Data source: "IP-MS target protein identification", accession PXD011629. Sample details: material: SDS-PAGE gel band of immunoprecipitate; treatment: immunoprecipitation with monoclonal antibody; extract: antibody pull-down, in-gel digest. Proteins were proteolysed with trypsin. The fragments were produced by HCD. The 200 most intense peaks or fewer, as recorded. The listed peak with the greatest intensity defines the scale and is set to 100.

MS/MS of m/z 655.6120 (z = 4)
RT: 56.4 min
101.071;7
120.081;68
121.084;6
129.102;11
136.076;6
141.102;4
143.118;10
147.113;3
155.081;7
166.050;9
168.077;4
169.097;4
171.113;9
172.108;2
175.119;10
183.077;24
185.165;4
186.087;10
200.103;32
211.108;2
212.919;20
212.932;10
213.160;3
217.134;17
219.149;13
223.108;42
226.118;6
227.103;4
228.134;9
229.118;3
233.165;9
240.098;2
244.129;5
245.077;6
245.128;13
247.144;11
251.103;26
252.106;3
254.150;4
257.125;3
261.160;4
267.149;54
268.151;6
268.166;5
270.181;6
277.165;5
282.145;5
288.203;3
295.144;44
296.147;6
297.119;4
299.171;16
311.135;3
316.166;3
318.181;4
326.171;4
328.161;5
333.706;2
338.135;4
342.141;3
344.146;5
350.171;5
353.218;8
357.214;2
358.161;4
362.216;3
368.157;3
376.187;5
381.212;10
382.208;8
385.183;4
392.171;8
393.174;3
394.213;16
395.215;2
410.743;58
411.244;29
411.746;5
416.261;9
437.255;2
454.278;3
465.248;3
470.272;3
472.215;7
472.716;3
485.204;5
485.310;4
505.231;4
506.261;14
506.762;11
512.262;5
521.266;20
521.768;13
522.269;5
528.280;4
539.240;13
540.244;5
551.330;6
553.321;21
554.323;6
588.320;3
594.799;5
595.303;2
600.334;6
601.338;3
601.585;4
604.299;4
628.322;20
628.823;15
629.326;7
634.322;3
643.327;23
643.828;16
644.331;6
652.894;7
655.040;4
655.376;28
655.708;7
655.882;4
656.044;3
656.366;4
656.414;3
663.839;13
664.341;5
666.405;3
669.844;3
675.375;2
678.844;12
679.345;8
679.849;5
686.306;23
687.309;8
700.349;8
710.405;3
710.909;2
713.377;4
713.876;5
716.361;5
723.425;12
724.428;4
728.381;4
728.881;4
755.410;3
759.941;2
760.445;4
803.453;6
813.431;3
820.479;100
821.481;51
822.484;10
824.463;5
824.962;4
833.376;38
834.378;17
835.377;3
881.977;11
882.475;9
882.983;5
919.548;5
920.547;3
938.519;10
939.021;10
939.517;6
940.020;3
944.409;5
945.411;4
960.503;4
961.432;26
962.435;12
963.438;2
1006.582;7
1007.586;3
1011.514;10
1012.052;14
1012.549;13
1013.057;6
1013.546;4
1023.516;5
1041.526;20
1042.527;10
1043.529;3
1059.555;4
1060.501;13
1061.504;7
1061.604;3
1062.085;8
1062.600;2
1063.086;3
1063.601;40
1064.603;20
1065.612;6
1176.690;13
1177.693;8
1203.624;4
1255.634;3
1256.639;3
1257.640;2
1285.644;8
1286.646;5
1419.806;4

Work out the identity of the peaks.
101.071 Q immonium
120.081 F immonium
121.084 F immonium iso1
172.108 a2+
175.119 y1+
183.077 b2-NH3+
200.103 b2+
226.118 int(GSV-H2O)
244.129 int(GSV)
254.150 int(VPG)
268.166 int(PGI)
270.181 int(GIV)
277.165 y4++
288.203 y2+
299.171 int(QGI)
311.135 b3-NH3+
328.161 b3+
333.706 y5++
344.146 int(DEV)
357.214 int(DKI)
358.161 int(LDE)
362.216 y6++
368.157 b4-NH3+
376.187 int(FLD)
385.183 b4+
410.743 y7++
411.244 y7++ iso1
411.746 y7++ iso2
416.261 y3+
505.231 int(FLDE)
553.321 y4+
554.323 y4+ iso1
588.320 y16+++
652.894 y12++
666.405 y5+
710.405 y13++
710.909 y13++ iso1
713.377 b13-H2O++
713.876 b13-H2O++ iso1
723.425 y6+
724.428 y6+ iso1
759.941 y14++
803.453 y7-NH3+
820.479 y7+
821.481 y7+ iso1
822.484 y7+ iso2
824.463 y15++
824.962 y15++ iso1
881.977 y16++
882.475 y16++ iso1
882.983 y16++ iso2
919.548 y8+
920.547 y8+ iso1
938.519 y17++
939.021 y17++ iso1
939.517 y17++ iso2
940.020 y17++ iso3
1006.582 y9+
1007.586 y9+ iso1
1012.052 y18++
1012.549 y18++ iso1
1013.057 y18++ iso2
1063.601 y10+
1064.603 y10+ iso1
1065.612 y10+ iso2
1176.690 y11+
1177.693 y11+ iso1
1419.806 y13+

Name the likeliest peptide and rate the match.
AQQGIVFLDEVDKIGSVPGIHQLR
Match confidence: 99%
Also possible: none found

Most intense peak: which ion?
m/z: 820.479 | Ion: y7+ | Description: the last 7 residues (PGIHQLR), charge 1+

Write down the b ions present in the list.
b2, b3 and b4.

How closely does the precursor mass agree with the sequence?
The calculated m/z is 655.6118, so the error is +0.3 ppm.